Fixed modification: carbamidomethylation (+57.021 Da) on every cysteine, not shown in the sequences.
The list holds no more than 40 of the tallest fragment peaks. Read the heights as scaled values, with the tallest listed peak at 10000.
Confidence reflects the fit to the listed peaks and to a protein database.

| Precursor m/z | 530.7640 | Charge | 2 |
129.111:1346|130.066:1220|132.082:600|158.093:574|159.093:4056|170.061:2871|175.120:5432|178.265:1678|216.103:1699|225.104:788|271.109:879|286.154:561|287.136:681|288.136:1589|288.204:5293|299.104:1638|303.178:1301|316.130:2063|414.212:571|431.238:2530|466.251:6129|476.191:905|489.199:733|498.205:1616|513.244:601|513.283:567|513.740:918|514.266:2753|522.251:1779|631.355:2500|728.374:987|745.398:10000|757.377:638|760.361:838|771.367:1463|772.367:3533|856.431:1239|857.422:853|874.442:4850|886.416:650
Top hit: WENTVQQR (confidence 99%)
Modifications: none | Error: +3.5 ppm | Intensity explained: 52% | Bonds covered: 6 of 7 | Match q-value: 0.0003 | Order taken from the database: T4-V5
Peak labels:
129.111:1346 ?|130.066:1220 ?|132.082:600 ?|158.093:574 y(1)-NH3|159.093:4056 imm W|170.061:2871 ?|175.120:5432 y(1)|178.265:1678 ?|216.103:1699 ?|225.104:788 ?|271.109:879 ?|286.154:561 y(2)-NH3|287.136:681 ?|288.136:1589 a(2)|288.204:5293 ?|299.104:1638 ?|303.178:1301 y(2)|316.130:2063 b(2)|414.212:571 y(3)-NH3|431.238:2530 y(3)|466.251:6129 ?|476.191:905 ?|489.199:733 ?|498.205:1616 ?|513.244:601 ?|513.283:567 y(4)-NH3|513.740:918 ?|514.266:2753 ?|522.251:1779 precursor-NH3++|631.355:2500 y(5)|728.374:987 y(6)-NH3|745.398:10000 y(6)|757.377:638 ?|760.361:838 ?|771.367:1463 ?|772.367:3533 ?|856.431:1239 y(7)-H2O|857.422:853 y(7)-NH3|874.442:4850 y(7)|886.416:650 b(7)

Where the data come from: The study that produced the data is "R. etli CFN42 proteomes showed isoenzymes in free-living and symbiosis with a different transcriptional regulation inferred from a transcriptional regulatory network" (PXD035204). Sample: Rhizobium etli CFN 42. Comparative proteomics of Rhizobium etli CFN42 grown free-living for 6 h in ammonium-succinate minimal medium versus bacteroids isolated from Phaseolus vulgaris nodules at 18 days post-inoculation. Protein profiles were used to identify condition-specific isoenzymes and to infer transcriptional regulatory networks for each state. The sample: strain: CFN42; material: bacteroids from root nodules; setting: symbiosis with Phaseolus vulgaris; time: 18 days post-inoculation. Proteins were proteolysed with trypsin. Instrument: LTQ (fragmentation by HCD).